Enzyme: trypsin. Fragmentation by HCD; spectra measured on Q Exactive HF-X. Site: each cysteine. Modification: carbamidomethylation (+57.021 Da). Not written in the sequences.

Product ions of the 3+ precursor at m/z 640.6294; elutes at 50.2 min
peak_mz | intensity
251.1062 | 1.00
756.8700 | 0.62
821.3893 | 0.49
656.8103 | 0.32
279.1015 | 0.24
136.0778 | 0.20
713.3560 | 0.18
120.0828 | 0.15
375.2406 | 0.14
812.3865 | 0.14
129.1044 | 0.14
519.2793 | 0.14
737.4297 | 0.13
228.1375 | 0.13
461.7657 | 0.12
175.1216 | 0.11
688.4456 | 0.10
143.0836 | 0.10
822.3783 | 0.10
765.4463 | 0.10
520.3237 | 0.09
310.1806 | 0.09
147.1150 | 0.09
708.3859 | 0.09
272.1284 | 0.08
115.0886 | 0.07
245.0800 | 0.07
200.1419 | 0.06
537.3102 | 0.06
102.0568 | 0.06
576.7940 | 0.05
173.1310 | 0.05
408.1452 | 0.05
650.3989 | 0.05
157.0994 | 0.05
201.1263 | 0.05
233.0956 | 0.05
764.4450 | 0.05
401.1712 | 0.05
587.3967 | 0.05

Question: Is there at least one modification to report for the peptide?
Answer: No, none.

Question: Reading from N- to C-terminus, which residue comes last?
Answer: R, that is, arginine.

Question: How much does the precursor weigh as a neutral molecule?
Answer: The calculation (m/z − 1.00728) × 3 returns 1918.866 Da.

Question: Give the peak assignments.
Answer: 175.1216 -> y1; 375.2406 -> y3; 461.7657 -> y7^2+; 519.2793 -> y8^2+; 576.7940 -> y9^2+; 656.8103 -> y10^2+; 713.3560 -> y11^2+; 756.8700 -> y12^2+; 821.3893 -> y13^2+; 279.1015 -> b2; 408.1452 -> b3; 812.3865 -> y13-H2O^2+; 251.1062 -> a2; 173.1310 -> SI-CO internal; 201.1263 -> SI internal; 102.0568 -> Imm-E; 136.0778 -> Imm-Y

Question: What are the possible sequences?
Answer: DYESICDDIYRDSIR [high]